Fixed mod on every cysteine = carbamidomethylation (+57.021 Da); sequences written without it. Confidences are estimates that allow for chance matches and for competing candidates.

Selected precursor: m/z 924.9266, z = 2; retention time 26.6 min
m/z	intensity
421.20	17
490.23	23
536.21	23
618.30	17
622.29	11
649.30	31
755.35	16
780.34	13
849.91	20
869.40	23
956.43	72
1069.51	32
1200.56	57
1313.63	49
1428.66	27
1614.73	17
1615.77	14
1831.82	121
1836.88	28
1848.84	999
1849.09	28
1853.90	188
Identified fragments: 490.23 y4, 536.21 b4, 618.30 y5, 649.30 b5, 755.35 y6, 780.34 b6, 869.40 y7, 956.43 y8, 1069.51 y9, 1200.56 y10, 1313.63 y11, 1428.66 y12, 1614.73 y13, 1848.84 precursor
Peptide: AYWDIMISNHQNSNR
P(correct): 0.99
Modifications: none
Calculated mass: 1847.8373 Da
Precursor mass error: +0.7 ppm
Share of listed intensity explained: 77%
Cleavages seen: 10 of 14
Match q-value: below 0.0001
Precursor neutral mass: 1847.839 Da

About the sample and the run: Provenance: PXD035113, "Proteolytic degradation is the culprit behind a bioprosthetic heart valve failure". Taxonomy: Homo sapiens. Proteins were subjected to digestion with trypsin. Data acquired on maXis.